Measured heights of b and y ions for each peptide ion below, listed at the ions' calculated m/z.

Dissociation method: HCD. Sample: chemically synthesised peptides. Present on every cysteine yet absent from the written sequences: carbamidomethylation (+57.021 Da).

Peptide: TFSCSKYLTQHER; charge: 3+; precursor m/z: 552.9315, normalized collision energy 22
175.119; 1 [y1]
249.123; 15 [b2]
335.667; 2 [y5²⁺]
336.155; 1 [b3]
392.209; 1 [y6²⁺]
441.220; 3 [y3]
473.741; 1 [y7²⁺]
494.234; 1 [b8²⁺]
537.788; 1 [y8²⁺]
544.758; 1 [b9²⁺]
569.279; 2 [y4]
581.304; 3 [y9²⁺]
608.787; 1 [b10²⁺]
661.320; 10 [y10²⁺]
670.327; 5 [y5]
704.836; 100 [y11²⁺]
741.838; 1 [b12²⁺]
778.370; 7 [y12²⁺]
874.376; 1 [b7]
946.474; 1 [y7]
987.460; 1 [b8]

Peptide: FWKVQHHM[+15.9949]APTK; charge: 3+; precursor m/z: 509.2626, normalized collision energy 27
147.113; 19 [y1]
334.155; 17 [b2]
345.213; 8 [y3]
350.676; 12 [y6²⁺]
532.769; 24 [y9²⁺]
591.287; 7 [b9²⁺]
596.816; 100 [y10²⁺]
689.856; 33 [y11²⁺]
690.338; 24 [b11²⁺]
700.345; 11 [y6]

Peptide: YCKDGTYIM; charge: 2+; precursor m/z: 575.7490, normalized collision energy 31
150.058; 100 [y1]
263.142; 51 [y2]
324.101; 29 [b2]
363.150; 3 [b6²⁺]
426.206; 1 [y3]
444.681; 14 [b7²⁺]
452.196; 5 [b3]
501.223; 1 [b8²⁺]
567.223; 15 [b4]
624.245; 5 [b5]
725.292; 39 [b6]
827.397; 29 [y7]
888.356; 98 [b7]
987.427; 13 [y8]
1001.440; 12 [b8]

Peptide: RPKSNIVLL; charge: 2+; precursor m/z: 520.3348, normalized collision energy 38
132.102; 27 [y1]
245.186; 61 [y2]
254.161; 17 [b2]
292.169; 11 [b5²⁺]
348.711; 30 [b6²⁺]
382.256; 12 [b3]
398.245; 11 [b7²⁺]
583.331; 59 [b5]
696.415; 97 [b6]
795.484; 100 [b7]
908.568; 13 [b8]